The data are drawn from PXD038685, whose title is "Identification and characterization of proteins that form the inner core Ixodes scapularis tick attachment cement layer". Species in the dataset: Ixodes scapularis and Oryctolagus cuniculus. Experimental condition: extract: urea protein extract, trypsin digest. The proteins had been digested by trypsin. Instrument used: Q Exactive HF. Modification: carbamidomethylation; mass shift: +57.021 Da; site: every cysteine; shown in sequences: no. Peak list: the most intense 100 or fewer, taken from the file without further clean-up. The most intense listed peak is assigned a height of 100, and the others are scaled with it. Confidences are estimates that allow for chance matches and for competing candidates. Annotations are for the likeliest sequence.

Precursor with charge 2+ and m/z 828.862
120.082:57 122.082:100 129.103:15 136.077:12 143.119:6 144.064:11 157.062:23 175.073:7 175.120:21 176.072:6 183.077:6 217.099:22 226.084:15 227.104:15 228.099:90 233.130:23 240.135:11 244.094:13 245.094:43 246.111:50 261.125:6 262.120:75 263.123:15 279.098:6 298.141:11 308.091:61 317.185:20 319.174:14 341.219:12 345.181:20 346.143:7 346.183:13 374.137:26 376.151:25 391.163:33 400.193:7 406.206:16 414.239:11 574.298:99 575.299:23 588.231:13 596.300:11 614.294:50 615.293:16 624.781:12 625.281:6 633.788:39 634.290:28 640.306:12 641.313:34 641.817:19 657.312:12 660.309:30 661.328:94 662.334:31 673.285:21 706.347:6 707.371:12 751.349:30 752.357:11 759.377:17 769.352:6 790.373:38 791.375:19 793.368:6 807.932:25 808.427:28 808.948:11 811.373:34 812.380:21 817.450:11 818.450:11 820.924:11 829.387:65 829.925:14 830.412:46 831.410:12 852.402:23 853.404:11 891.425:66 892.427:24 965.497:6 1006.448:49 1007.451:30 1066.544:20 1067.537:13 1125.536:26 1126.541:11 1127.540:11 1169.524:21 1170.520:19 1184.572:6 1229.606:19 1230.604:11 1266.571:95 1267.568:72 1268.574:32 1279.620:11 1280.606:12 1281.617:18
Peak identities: 120.082 [imm F]; 136.077 [imm Y]; 157.062 [internal SS-H2O]; 175.073 [internal SS]; 175.120 [y1]; 226.084 [internal NE-H2O]; 227.104 [internal EP]; 228.099 [internal ASS-H2O]; 233.130 [internal PY-CO]; 244.094 [internal NE]; 245.094 [b2-NH3]; 246.111 [internal ASS]; 261.125 [internal PY]; 262.120 [b2]; 263.123 [b2 M+1]; 279.098 [internal YD]; 319.174 [y3]; 374.137 [b3-NH3]; 376.151 [internal PYD]; 391.163 [b3]; 406.206 [y4]; 574.298 [y6]; 575.299 [y6 M+1]; 624.781 [y12-H2O++]; 625.281 [y12-H2O++ M+1]; 633.788 [y12++]; 634.290 [y12++ M+1]; 661.328 [y7]; 662.334 [y7 M+1]; 790.373 [y8]; 791.375 [y8 M+1]; 891.425 [y9]; 892.427 [y9 M+1]; 1006.448 [y10]; 1007.451 [y10 M+1]; 1169.524 [y11]; 1170.520 [y11 M+1]; 1266.571 [y12]; 1267.568 [y12 M+1]; 1268.574 [y12 M+2]
Best match: FNEPYDTESPASSGR
Certainty: good, 90%
Modifications: none | Elemental formula: C70H101N19O28 | Theoretical neutral mass: 1655.7063 Da | Share of listed intensity explained: 55% | Backbone bonds with an ion: 11 of 14 | Order taken from the database: F1-N2, P10-A11, S13-G14